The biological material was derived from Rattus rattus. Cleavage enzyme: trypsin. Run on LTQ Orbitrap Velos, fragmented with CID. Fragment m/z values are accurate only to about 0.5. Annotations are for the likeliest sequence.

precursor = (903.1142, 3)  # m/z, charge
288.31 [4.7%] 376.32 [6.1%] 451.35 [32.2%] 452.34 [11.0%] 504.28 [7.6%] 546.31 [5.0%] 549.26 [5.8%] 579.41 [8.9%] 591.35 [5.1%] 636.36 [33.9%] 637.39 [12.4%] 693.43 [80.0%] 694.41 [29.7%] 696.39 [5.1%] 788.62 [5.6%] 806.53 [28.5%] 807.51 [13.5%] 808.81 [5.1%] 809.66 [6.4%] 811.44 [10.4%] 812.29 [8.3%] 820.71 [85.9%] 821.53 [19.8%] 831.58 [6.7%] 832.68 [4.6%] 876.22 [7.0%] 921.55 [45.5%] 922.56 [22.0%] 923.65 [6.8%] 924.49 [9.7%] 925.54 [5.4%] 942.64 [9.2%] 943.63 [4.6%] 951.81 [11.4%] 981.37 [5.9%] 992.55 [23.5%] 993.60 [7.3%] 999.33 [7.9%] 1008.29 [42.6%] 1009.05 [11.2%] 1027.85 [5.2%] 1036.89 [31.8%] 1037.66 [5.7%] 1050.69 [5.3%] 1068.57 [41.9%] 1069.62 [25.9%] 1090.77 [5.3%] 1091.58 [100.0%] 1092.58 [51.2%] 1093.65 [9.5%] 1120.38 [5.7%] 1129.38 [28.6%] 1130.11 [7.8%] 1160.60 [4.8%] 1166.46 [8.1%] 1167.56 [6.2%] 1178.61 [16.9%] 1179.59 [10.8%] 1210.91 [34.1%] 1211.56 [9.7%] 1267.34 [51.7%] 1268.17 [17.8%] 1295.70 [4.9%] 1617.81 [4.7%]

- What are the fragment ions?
  288.31 (y_2), 376.32 (b_1), 451.35 (y_3), 452.34 (y_3 13C), 504.28 (b_2), 546.31 (b_8++), 579.41 (y_4), 591.35 (b_3), 636.36 (y_5), 637.39 (y_5 13C), 693.43 (y_6), 694.41 (y_6 13C), 806.53 (y_7 or b_5), 808.81 (y_14++), 811.44 (b_13-H2O++), 820.71 (b_13++), 921.55 (y_8 or b_6), 942.64 (b_15-H2O++ or y_17-H2O++), 951.81 (y_17++ or b_15++), 992.55 (b_7), 993.60 (b_7 13C), 1008.29 (b_16++), 1036.89 (b_17++), 1068.57 (y_9), 1069.62 (y_9 13C), 1091.58 (b_8), 1092.58 (b_8 13C), 1129.38 (b_19++), 1160.60 (b_9-H2O), 1166.46 (y_21++), 1178.61 (b_9), 1179.59 (b_9 13C), 1210.91 (b_20++), 1267.34 (b_21++), 1295.70 (y_11)

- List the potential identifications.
  (+304.21)-AQSSQDAVSSM(+15.99)NLFDLGGQYLR
Match probability: 99%